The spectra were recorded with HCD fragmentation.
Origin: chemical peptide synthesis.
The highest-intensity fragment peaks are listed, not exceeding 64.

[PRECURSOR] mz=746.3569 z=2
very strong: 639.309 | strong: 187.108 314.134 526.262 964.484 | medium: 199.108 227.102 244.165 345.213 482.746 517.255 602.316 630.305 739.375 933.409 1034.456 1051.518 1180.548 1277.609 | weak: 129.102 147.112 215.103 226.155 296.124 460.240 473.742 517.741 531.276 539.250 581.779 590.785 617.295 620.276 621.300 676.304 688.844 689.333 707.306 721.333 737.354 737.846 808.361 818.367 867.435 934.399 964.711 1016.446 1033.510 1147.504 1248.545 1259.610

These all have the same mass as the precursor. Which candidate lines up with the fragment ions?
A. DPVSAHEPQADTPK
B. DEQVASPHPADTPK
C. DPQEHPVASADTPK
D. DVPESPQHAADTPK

DVPESPQHAADTPK, listed as D. Compare the matched b and y ions: 10 for A, 8 for B, 9 for C and 20 for D.

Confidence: 0.99
Identified fragments:
m/z 147.112: y1
m/z 244.165: y2
m/z 345.213: y3
m/z 460.240: y4
m/z 531.276: y5
m/z 602.316: y6
m/z 739.375: y7
m/z 867.435: y8
m/z 964.484: y9
m/z 482.746: y9^2
m/z 1051.518: y10
m/z 526.262: y10^2
m/z 1180.548: y11
m/z 590.785: y11^2
m/z 1277.609: y12
m/z 639.309: y12^2
m/z 688.844: y13^2
m/z 215.103: b2
m/z 1147.504: b11
m/z 1248.545: b12
m/z 129.102: y1-18
m/z 226.155: y2-18
m/z 473.742: y9-18^2
m/z 1033.510: y10-18
m/z 517.255: y10-18^2
m/z 517.741: y10-17^2
m/z 581.779: y11-18^2
m/z 1259.610: y12-18
m/z 630.305: y12-18^2
m/z 187.108: a2
m/z 737.354: precursor-18^2
m/z 737.846: precursor-17^2
m/z 199.108: internal TP
m/z 227.102: internal PE
m/z 296.124: internal PES-18
m/z 314.134: internal PES
m/z 620.276: internal PQHAAD
m/z 676.304: internal PESPQH